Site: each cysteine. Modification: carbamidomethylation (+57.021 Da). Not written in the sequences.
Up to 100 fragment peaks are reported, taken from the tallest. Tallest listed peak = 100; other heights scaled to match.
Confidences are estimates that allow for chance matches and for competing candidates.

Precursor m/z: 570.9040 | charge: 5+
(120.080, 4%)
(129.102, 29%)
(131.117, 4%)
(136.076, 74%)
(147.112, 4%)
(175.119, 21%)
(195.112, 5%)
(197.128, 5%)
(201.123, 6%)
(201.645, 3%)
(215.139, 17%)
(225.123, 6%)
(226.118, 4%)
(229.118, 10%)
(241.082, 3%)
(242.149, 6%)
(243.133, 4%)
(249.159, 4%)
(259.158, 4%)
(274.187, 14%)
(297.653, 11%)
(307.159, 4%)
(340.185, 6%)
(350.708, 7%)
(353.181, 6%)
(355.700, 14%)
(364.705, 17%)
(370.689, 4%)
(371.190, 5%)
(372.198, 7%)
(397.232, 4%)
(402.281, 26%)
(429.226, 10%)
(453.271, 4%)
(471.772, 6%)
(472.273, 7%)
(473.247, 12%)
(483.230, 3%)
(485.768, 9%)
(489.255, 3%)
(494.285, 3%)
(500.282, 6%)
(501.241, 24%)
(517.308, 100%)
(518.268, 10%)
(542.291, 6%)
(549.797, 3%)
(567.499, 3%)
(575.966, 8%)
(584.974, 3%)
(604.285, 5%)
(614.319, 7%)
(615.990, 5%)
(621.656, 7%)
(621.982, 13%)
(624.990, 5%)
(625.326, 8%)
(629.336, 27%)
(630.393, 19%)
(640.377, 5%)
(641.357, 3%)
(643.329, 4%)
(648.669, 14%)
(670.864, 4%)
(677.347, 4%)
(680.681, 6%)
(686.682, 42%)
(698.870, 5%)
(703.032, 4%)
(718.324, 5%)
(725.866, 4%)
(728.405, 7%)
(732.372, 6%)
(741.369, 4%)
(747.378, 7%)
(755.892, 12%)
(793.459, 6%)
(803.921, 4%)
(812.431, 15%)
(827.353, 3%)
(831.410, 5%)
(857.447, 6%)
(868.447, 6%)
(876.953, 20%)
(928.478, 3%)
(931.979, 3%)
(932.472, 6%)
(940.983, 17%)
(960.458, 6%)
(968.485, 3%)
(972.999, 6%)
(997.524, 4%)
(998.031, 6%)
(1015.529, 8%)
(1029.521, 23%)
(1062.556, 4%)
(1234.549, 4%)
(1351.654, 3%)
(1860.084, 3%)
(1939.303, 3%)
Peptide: RTNEKVELQELNDRFANYIDKVR [0.99]
Calculated mass: 2849.4784 Da
Error: +1.8 ppm
Cleavages seen: 20 of 22
Protein: Vimentin (VIM, P08670)
Taxon: Homo sapiens
Measured neutral mass: 2849.484 Da
Peaks accounted for: y4 = 517.308, imm. Y = 136.076, b17³⁺ = 686.682, b5 = 629.336, y3 = 402.281, b4 = 501.241, b17²⁺ = 1029.521, y1 = 175.119, y14²⁺ = 876.953, y5 = 630.393, internal EL-CO = 215.139, b6²⁺ = 364.705, y15²⁺ = 940.983, y13²⁺ = 812.431, b6-H2O²⁺ = 355.700, b16³⁺ = 648.669, y2 = 274.187, a4 = 473.247, y12²⁺ = 755.892, b7²⁺ = 429.226, internal VE = 229.118, b8²⁺ = 485.768, b14³⁺ = 575.966, b15³⁺ isotope = 625.326, b6 = 728.405, b3 = 372.198, b10²⁺ = 614.319, y12-NH3²⁺ = 747.378, internal LQ = 242.149, y4-NH3 = 500.282, internal VE-CO = 201.123, y14-NH3²⁺ = 868.447, b7 = 857.447, y16²⁺ isotope = 998.031, y6 = 793.459, internal EL-H2O = 225.123, y15-NH3²⁺ = 932.472, internal ELQ-H2O = 353.181, b15³⁺ = 624.990, internal ELQ = 371.190, y11²⁺ = 698.870, internal EL = 243.133, y16²⁺ = 997.524, y6²⁺ = 397.232, b11²⁺ = 670.864, y13-NH3²⁺ = 803.921, y4²⁺ = 259.158, imm. F = 120.080, p-NH3⁵⁺ = 567.499, y15-H2O²⁺ = 931.979, b4-H2O = 483.230, y14³⁺ = 584.974, y3²⁺ = 201.645, b9²⁺ = 549.797, y10²⁺ = 641.357, internal RFAN = 489.255

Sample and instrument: Derived from Homo sapiens. Sample details: clinical group: histologically normal; time: fetal; material: ovary; extract: basic reversed-phase peptide fractionation; method: basic reversed-phase fractionation, LTQ Orbitrap Elite; fraction: 20. Fragmented using HCD.